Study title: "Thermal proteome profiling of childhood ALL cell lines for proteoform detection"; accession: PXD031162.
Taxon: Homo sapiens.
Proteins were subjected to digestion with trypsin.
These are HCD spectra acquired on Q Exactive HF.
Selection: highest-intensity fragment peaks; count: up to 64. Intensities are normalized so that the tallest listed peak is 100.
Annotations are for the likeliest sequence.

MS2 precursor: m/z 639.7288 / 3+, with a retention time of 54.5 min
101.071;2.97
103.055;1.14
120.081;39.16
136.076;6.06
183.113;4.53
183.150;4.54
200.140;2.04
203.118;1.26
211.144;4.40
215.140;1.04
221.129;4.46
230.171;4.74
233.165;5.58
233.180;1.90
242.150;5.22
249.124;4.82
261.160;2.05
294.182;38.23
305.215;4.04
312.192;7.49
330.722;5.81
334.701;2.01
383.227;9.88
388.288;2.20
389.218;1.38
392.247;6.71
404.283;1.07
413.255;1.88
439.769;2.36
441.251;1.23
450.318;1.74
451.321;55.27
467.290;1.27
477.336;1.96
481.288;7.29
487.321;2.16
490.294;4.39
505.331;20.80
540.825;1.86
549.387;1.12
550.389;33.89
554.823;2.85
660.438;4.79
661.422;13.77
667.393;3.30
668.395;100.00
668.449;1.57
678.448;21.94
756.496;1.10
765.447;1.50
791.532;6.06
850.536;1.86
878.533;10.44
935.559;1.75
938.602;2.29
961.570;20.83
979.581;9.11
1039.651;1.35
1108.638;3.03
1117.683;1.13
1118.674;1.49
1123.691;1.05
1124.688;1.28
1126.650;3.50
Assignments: [(451.321, "y1"), (550.389, "y2"), (678.448, "y3"), (791.532, "y4"), (938.602, "y5"), (1039.651, "y6"), (392.247, "b1"), (505.331, "b2"), (668.395, "b3"), (765.447, "b4"), (878.533, "b5"), (979.581, "b6"), (1126.650, "b7"), (660.438, "y3-H2O"), (661.422, "y3-NH3"), (487.321, "b2-H2O"), (961.570, "b6-H2O"), (1108.638, "b7-H2O"), (477.336, "a2"), (850.536, "a5"), (183.150, "internal PL-CO"), (211.144, "internal PL"), (215.140, "internal LT"), (221.129, "internal TF-CO"), (233.165, "internal FI-CO"), (242.150, "internal IQ"), (249.124, "internal TF"), (261.160, "internal FI"), (294.182, "internal PLT-H2O"), (312.192, "internal PLT"), (389.218, "internal FIQ"), (101.071, "Q immonium"), (120.081, "F immonium"), (136.076, "Y immonium"), (305.215, "intact tag")]
Leading candidate: (tmtpro)-SLYPLTFIQVK(tmtpro), secure
Error: +0.7 ppm; Matched intensity: 86%; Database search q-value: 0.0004; Source protein: Beta-galactosidase (GLB1, P16278); Measured neutral mass: 1916.165 Da